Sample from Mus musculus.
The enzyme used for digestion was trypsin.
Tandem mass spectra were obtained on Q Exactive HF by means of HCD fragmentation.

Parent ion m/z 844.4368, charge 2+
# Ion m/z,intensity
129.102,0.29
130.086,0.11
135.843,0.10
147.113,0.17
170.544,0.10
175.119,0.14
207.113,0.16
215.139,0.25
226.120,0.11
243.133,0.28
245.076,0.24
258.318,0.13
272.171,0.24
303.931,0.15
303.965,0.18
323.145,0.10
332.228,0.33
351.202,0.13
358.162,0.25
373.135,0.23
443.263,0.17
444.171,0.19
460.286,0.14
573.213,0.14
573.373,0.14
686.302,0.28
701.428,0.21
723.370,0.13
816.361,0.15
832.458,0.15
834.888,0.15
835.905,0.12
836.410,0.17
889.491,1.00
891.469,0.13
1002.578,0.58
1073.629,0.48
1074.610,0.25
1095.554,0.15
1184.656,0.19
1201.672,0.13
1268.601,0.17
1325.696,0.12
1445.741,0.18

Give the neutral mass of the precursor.
From (m/z − 1.00728) × 2 we get 1686.859 Da.

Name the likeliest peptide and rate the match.
IEDEQALGMQLQK[Carbamidomethyl]K (fairly high, 90%)

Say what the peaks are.
  129.102 y1-H2O
  130.086 y1-NH3
  147.113 y1
  215.139 a2
  243.133 b2
  245.076 internal ED
  332.228 y2
  358.162 b3
  373.135 internal DEQ
  443.263 y3-NH3
  444.171 internal DEQA
  460.286 y3
  573.373 y4
  686.302 b6
  701.428 y5
  723.370 y12^2+
  832.458 y6
  889.491 y7
  1002.578 y8
  1073.629 y9
  1184.656 y10-NH3
  1201.672 y10
  1445.741 y12

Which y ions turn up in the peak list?
y1, y2, y3, y4, y5, y6, y7, y8, y9, y10 and y12.

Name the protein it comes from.
Myosin-4 (Myh4, Q5SX39), residues 1098 to 1111 (not unique: other genes encoding it, 1).

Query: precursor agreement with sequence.
Calculation gives m/z 844.4378, hence an error of -1.2 ppm.